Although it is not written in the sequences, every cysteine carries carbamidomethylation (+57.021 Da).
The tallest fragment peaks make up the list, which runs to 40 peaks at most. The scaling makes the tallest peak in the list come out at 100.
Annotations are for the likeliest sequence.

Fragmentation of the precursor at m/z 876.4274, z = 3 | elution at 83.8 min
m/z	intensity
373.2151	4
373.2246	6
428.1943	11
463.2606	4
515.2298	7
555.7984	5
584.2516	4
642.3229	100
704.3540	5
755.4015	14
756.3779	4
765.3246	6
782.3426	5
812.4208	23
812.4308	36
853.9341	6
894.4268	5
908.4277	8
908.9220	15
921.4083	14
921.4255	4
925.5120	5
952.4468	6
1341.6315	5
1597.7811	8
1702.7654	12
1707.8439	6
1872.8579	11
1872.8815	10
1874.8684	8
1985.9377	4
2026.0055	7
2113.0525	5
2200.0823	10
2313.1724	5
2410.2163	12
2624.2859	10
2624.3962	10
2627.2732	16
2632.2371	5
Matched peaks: 373.2151 = y3 | 428.1943 = b4 | 463.2606 = y9^2+ | 515.2298 = b5 | 555.7984 = y11^2+ | 584.2516 = b6-H2O | 642.3229 = y6 | 755.4015 = y7 | 765.3246 = b7 | 812.4308 = y8 | 853.9341 = y16^2+ | 921.4083 = b9 | 925.5120 = y9 | 1702.7654 = b16 | 1872.8579 = b18 | 1985.9377 = b19 | 2026.0055 = y19 | 2113.0525 = y20 | 2200.0823 = y21 | 2313.1724 = y22 | 2410.2163 = y23 | 2627.2732 = precursor
Best candidate: GCPISSYGVFQYSAGQLGLPGDPTR
ID confidence: high
Modified residues: only the fixed ones | Chemical formula: C116H175N31O37S | Monoisotopic mass: 2626.2486 Da | Mass error: +4.5 ppm | Matched intensity: 68% | Backbone bonds with an ion: 13 of 24 | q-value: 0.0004 | Protein: Virion protein (A0A6M4B745) | Position in protein: 18-42 | Cleavage: one end was not made by the enzyme

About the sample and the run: For digestion, trypsin was used. The peptides were measured on timsTOF HT.